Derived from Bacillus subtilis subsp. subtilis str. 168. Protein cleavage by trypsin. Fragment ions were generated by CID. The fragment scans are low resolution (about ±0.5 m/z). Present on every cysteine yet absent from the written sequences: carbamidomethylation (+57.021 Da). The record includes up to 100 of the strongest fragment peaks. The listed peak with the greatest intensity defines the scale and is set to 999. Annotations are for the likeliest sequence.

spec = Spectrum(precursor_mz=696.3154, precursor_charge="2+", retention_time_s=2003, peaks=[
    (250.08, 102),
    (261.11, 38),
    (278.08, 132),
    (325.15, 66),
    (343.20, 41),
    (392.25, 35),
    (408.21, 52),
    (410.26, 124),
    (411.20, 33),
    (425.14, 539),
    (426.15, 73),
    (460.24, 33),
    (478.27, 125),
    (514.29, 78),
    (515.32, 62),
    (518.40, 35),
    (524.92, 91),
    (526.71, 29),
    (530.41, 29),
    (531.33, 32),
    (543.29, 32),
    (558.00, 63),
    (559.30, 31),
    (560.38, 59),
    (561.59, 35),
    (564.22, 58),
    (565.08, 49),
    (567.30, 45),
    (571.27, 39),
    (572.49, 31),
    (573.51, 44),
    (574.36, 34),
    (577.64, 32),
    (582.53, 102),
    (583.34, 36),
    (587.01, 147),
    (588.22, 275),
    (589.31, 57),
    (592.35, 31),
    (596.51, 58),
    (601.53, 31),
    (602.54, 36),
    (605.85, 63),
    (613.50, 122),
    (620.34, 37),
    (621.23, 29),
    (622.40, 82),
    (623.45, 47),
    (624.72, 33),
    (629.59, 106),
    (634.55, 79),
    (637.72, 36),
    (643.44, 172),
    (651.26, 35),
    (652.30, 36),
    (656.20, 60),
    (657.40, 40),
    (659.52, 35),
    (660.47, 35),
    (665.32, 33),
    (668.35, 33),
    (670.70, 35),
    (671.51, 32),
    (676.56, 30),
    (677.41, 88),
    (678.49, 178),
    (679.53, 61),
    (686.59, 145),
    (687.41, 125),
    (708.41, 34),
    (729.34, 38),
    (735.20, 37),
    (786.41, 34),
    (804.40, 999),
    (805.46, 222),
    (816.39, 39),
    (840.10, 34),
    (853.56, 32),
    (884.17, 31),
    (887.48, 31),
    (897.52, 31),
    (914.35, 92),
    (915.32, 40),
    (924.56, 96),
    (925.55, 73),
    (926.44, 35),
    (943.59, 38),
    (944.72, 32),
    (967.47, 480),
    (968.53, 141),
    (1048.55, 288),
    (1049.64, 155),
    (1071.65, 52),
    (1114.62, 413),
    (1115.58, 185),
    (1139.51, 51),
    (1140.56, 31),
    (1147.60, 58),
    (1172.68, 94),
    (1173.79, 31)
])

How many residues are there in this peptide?
11 residues long.

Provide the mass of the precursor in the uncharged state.
Neutral mass: 1390.616 Da; formula: (m/z − 1.00728) × 2.

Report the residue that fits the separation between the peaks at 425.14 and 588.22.
The separation is 163.08, consistent with tyrosine (Y) at residue mass 163.06.

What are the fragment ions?
* 478.27 = y4
* 592.35 = y5
* 804.40 = y7
* 967.47 = y8
* 1114.62 = y9
* 278.08 = b2
* 425.14 = b3
* 588.22 = b4
* 914.35 = b7
* 1139.51 = b9
* 460.24 = y4-H2O
* 786.41 = y7-H2O
* 261.11 = b2-NH3
* 408.21 = b3-NH3
* 571.27 = b4-NH3
* 668.35 = b5-NH3
* 250.08 = a2
* 426.15 = b3 M+1
* 589.31 = b4 M+1
* 805.46 = y7 M+1
* 915.32 = b7 M+1
* 968.53 = y8 M+1
* 1115.58 = y9 M+1
* 1140.56 = b9 M+1

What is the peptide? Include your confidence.
NYFYPDNPKAY - confident

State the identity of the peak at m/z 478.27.
The signal at m/z 478.27 is annotated y4: the last 4 residues (PKAY), charge 1+.